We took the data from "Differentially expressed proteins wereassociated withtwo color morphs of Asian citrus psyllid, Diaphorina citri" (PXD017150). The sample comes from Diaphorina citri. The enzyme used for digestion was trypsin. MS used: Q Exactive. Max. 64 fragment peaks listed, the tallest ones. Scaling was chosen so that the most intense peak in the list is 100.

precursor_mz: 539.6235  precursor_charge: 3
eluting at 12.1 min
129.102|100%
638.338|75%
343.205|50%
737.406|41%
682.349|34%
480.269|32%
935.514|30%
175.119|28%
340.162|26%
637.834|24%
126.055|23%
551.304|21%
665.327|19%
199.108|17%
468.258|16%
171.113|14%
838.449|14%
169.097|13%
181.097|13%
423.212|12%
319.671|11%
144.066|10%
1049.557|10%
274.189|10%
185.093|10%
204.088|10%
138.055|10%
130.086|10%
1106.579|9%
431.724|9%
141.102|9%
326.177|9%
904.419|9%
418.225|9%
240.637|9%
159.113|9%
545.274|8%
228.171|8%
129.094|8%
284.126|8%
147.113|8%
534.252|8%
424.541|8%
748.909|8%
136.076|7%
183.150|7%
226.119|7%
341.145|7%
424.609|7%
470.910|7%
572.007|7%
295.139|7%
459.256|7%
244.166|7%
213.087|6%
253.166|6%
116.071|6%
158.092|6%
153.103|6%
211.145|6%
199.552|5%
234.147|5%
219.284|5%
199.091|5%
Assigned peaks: y1 +R 175.119 | y3 +PA 343.205 | y4 +H 480.269 | y4^2 240.637 | y5 +A 551.304 | y6 +S 638.338 | y6^2 319.671 | y7 +V 737.406 | y8 +T 838.449 | y9 +P 935.514 | y9^2 468.258 | y10 +N 1049.557 | y11 +G 1106.579 | b2 +KV 228.171 | b7 682.349 | b13^2 637.834 | y1-NH3 158.092 | y9-H2O^2 459.256 | y11-NH3^2 545.274 | b2-NH3 211.145 | b3-NH3 326.177 | b7-NH3 665.327 | b9-H2O^2 431.724 | int(PA-CO) 141.102 | int(PA) 169.097 | int(PT-CO) 171.113 | int(PT-H2O) 181.097 | int(DP-CO) 185.093 | int(PT) 199.108 | int(DP) 213.087 | int(PAG) 226.119 | int(DPA) 284.126 | int(PAGN) 340.162 | int(DPAG) 341.145
Hits:
1. KVDPAGNPTVSAHPAR (secure)
Modified residues: none | Mass error: +3.5 ppm | From protein: Nucleolar protein 10 (LOC103510457, A0A1S3D312) | Position in protein: 19-34 | Precursor neutral mass: 1615.849 Da